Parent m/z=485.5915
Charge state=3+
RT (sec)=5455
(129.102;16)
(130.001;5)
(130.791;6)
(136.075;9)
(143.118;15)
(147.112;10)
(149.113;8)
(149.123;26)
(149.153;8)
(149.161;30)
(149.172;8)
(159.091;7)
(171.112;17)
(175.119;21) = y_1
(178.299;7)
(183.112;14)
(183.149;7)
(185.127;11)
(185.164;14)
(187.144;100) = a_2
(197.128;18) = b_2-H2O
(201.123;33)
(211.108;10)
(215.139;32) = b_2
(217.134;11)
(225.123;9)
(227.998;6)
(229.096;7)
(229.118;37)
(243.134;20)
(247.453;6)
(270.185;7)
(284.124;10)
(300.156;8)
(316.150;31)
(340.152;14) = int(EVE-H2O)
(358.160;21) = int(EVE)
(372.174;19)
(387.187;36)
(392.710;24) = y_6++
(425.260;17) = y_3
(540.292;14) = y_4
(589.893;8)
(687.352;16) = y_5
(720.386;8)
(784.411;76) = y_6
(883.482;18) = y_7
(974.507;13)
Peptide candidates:
1. TIEVEVPFDLHR [high, 99%]
Elemental formula: C66H103N17O20
Mass error: -2.6 ppm
Explained intensity: 43%
Backbone bonds with an ion: 7 of 11
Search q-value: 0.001
Protein's organism: Homo sapiens
Peptide ends: one end was not made by the enzyme
Residues whose order the peaks leave open: T1-I2, E3-E5, L10-H11

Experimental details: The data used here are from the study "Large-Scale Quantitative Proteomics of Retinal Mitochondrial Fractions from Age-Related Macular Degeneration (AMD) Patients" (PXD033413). Sample source (organism): Homo sapiens. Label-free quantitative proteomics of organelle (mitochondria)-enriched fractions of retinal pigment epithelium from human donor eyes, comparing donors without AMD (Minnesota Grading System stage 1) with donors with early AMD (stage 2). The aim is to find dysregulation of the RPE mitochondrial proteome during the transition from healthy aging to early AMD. The sample: material: retinal pigment epithelium, organelle-enriched fraction; clinical group: early AMD (Minnesota Grading System stage 2). Protease used: trypsin. Spectrometer: Orbitrap Fusion Lumos.